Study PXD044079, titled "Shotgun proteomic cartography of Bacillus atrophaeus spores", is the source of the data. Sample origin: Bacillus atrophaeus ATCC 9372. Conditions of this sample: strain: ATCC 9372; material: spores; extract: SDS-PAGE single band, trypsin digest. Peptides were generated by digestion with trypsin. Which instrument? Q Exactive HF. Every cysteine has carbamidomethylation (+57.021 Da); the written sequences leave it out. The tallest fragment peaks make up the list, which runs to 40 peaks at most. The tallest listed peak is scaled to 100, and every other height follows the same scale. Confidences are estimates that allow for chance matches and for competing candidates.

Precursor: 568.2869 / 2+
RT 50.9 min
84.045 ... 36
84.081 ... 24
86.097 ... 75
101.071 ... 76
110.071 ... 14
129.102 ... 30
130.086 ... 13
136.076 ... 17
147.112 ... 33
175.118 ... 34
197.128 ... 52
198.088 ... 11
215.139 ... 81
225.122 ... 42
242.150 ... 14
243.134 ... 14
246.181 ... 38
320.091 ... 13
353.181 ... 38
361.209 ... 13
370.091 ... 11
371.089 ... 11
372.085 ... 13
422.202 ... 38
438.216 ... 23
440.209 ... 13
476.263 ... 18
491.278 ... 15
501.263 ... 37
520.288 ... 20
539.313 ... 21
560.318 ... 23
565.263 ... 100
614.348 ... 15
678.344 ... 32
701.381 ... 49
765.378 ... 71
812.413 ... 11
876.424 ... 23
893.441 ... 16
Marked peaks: 147.112: y1+ +K, 246.181: y2+ +V, 361.209: y3+ +D, 565.263: y5+ +GM[+15.9949], 678.344: y6+ +L, 765.378: y7+ +S, 893.441: y8+ +Q, 243.134: b2+ +EL, 129.102: y1-H2O+, 130.086: y1-NH3+, 501.263: y5-CH4SO+, 614.348: y6-CH4SO+, 701.381: y7-CH4SO+, 438.216: y8-H2O++, 225.122: b2-H2O+, 353.181: b3-H2O+, 440.209: b4-H2O+, 215.139: a2+, 242.150: int. LQ, 320.091: int. GM[+15.9949]D, 84.045: imm. E-H2O, 84.081: imm. K-NH3, 86.097: imm. L/I, 101.071: imm. Q
Top hit: ELQSLGM[+15.9949]DVK (high)
Monoisotopic mass: 1134.5591 Da; Share of listed intensity explained: 73%; Backbone bonds with an ion: 7 of 9; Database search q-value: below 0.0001; Source protein: DNA-directed RNA polymerase subunit beta (rpoB, A0ABM5M3Q1); Residues: 1134-1143; Residues the ladder does not order: E1-L2, G6-M7